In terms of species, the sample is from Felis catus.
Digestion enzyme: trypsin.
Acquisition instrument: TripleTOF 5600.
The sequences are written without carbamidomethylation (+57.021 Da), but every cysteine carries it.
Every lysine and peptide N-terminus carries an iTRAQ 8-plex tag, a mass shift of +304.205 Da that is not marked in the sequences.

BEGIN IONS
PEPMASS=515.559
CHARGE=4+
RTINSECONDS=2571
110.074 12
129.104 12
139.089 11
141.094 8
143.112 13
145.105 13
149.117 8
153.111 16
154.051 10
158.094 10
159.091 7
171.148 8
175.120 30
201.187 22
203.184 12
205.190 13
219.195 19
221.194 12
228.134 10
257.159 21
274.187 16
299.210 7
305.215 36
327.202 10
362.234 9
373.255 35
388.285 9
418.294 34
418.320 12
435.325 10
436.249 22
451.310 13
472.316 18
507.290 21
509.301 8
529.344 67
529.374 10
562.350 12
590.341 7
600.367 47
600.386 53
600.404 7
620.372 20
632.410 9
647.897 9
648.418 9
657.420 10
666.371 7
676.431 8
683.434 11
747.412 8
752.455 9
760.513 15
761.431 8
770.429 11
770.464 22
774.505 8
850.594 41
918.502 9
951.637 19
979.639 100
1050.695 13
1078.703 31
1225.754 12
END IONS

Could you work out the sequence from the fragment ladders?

From precursor m/z 515.559 and charge 4+, the neutral mass comes to 2058.207 Da.

y ladder (C-terminus first), start = water + proton (19.018):
y1 175.120: +156.102 = R
y2 274.187: +99.067 = V
y3 373.255: +99.068 = V
y4 472.316: +99.061 = V
y5 529.344: +57.028 = G
y6 600.386: +71.042 = A
y7 747.412: +147.026 = M(+15.99)
MH+ minus the last y ion: 1311.80 = a gap (residues unknown)

Series: b; read from: N-terminus; start: a proton (1.007):
b1 418.294: +417.287 = L/I with the terminal +304.21
b2 850.594: +432.300 = K(+304.21)
b3 979.639: +129.045 = E
b4 1078.703: +99.064 = V
b5 1225.754: +147.051 = F

Given the precursor mass, the b ion at 1225.754 and the y ion at 747.412 break bonds that are 87.06 apart: S

With a calculated mass of 2058.212 Da, LKEVFSM[Oxidation]AGVVVR is the matched peptide. Telling L from I takes more than these masses.

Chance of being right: 0.99
Annotation:
158.094 y1-NH3
175.120 y1
228.134 internal AGV
257.159 y2-NH3
274.187 y2
327.202 internal AGVV
373.255 y3
418.294 b1
472.316 y4
529.344 y5
562.350 internal KE
600.386 y6
647.897 b6-H2O^2+
747.412 y7
850.594 b2
951.637 a3
979.639 b3
1078.703 b4
1225.754 b5